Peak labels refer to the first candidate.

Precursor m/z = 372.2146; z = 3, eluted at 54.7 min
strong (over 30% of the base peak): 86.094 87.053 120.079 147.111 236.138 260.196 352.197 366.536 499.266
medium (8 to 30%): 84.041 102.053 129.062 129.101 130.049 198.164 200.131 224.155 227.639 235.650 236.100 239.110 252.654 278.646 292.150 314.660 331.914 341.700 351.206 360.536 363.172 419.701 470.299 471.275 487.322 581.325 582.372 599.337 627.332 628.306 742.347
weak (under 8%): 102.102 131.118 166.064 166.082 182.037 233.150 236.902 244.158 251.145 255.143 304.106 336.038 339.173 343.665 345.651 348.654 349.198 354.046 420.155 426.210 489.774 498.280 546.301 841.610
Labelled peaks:
y1 147.111
y2 260.196
y4 487.322
b2 239.110
b3 352.197
b4 499.266
b5 628.306
b5++ 314.660
b6 742.347
y1-H2O 129.101
y4-NH3 470.299
y4-NH3++ 235.650
y5-NH3 599.337
y8-H2O++ 498.280
b6-NH3++ 363.172
b7-NH3++ 419.701
p-NH3+++ 366.536
L/I immonium 86.094
E immonium 102.053
F immonium 120.079
Ranked matches: {"THLFENILK": "99%"}
Chemical formula: C52H83N13O14 | Precursor error: +3.3 ppm | Share of listed intensity explained: 58% | Source protein: protein-serine/threonine phosphatase (L484_009608, W9SHZ4) | Protein positions: 85-93 | Residues the ladder does not order: T1-H2

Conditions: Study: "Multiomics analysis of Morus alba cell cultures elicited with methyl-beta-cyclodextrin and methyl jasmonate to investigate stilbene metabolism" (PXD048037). Sample organism: Morus alba. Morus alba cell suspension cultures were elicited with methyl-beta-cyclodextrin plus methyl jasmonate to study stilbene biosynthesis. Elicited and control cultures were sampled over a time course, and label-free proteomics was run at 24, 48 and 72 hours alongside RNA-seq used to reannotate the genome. The sample: material: suspension culture cells; extract: total protein, phenol extraction, tryptic digest. The peptides come from proteins digested with trypsin. For these measurements the instrument was 6550 iFunnel Q-TOF LC/MS and fragmentation was done by CID.